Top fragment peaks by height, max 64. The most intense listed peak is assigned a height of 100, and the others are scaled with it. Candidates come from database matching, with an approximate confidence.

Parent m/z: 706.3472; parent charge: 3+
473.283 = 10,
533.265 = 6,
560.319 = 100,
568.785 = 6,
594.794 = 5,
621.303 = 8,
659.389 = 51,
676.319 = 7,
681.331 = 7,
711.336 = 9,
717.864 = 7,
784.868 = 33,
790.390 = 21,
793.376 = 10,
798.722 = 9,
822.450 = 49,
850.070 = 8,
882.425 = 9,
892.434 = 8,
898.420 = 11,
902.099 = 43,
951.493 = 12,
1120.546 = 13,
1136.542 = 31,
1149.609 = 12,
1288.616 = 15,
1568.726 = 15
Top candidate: no confident match
Precursor neutral mass: 2116.020 Da

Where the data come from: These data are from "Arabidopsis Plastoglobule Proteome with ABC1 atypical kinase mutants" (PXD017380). The sample was prepared from Arabidopsis thaliana. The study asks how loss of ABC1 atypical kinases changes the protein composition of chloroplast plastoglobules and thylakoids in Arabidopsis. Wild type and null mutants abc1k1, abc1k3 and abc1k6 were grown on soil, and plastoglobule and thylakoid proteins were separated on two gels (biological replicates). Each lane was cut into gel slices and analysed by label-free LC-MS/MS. Recorded for this sample: strain: Col-0; time: 2.5 weeks growth; medium: soil, 16 hour photoperiod. Digestion enzyme: trypsin. Measured on Q Exactive.